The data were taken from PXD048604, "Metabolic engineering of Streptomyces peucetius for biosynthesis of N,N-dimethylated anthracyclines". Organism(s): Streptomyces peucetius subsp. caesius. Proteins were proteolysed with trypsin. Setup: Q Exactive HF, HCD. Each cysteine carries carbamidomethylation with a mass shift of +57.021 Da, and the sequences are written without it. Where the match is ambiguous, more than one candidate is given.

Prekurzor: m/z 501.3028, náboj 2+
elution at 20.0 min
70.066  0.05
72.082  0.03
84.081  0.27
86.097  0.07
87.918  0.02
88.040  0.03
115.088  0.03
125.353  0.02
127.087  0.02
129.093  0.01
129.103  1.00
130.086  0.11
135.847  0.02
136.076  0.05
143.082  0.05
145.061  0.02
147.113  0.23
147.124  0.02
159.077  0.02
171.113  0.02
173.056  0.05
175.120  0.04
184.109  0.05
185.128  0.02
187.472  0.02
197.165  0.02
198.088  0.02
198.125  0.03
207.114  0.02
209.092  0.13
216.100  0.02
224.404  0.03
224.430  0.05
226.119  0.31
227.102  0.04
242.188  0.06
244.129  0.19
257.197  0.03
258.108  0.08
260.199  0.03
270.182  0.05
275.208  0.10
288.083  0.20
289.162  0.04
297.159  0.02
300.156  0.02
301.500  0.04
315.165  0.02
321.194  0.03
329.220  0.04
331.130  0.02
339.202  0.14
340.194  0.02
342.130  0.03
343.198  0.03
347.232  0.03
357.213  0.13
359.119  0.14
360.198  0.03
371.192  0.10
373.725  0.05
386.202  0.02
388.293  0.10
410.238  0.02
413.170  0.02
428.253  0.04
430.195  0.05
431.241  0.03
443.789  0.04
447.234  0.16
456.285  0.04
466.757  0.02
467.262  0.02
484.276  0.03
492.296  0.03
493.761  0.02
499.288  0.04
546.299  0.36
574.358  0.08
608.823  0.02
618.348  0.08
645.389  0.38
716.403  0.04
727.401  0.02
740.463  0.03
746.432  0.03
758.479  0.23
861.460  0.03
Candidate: DKLAADLKK, 99%
Modifications: none | Share of listed intensity explained: 59% | Backbone bonds with an ion: 8 of 8 | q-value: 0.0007 | Species: Streptomyces peucetius | Precursor neutral mass: 1000.591 Da | Stretches of unproven order: none
Assignments:
ion	m/z
y1-H2O	129.10
y6	645.39
b2-H2O	226.12
Imm-K-NH3	84.08
y1	147.11
y7	758.48
b2	244.13
b3-H2O	339.20
b3	357.21
y1-NH3	130.09
y2	275.21
y3	388.29
internal LAAD	371.19
y5	574.36
internal AAD	258.11
Imm-L/I	86.10
y8²⁺	443.79
b5	499.29
b2-NH3	227.10
a3	329.22
b4	428.25
y2-H2O	257.20
a1	88.04
y7-H2O	740.46
prec-H2O²⁺	492.30
b4-H2O	410.24
b7	727.40
internal ADL	300.16
Likely also present: DGDAVVSAGGR, 2+, precursor 502.24. Ions: b2 173.06, y1 175.12, b3 288.08, y3 289.16, b4 359.12, y4 360.20, y5 447.23, y6 546.30, y8 716.40